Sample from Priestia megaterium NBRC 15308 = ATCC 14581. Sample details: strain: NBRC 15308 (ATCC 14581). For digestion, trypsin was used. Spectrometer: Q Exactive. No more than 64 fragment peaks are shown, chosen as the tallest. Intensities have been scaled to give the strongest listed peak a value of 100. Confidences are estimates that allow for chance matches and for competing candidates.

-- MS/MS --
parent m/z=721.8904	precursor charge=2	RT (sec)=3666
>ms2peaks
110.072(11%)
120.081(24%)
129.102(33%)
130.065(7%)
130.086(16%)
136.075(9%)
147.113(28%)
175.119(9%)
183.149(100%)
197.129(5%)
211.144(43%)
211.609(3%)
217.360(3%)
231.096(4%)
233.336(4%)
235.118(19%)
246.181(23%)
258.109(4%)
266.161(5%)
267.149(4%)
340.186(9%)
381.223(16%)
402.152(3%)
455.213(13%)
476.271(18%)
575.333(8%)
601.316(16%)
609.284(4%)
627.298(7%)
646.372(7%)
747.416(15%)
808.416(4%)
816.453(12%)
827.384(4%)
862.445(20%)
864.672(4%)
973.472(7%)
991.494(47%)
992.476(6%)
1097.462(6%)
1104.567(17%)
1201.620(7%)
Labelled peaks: 147.113 y1, 246.181 y2, 476.271 y4, 575.333 y5, 646.372 y6, 747.416 y7, 862.445 y8, 991.494 y9, 1104.567 y10, 1201.620 y11, 601.316 y11++, 129.102 y1-H2O, 130.086 y1-NH3, 973.472 y9-H2O, 340.186 internal-PLE, 455.213 internal-PLED, 627.298 internal-PLEDTA
Sequence: AGIPLEDTAVTEVK [0.99]
Calculated mass: 1441.7664 Da
Matched intensity: 48%
Bond coverage: 10 of 13
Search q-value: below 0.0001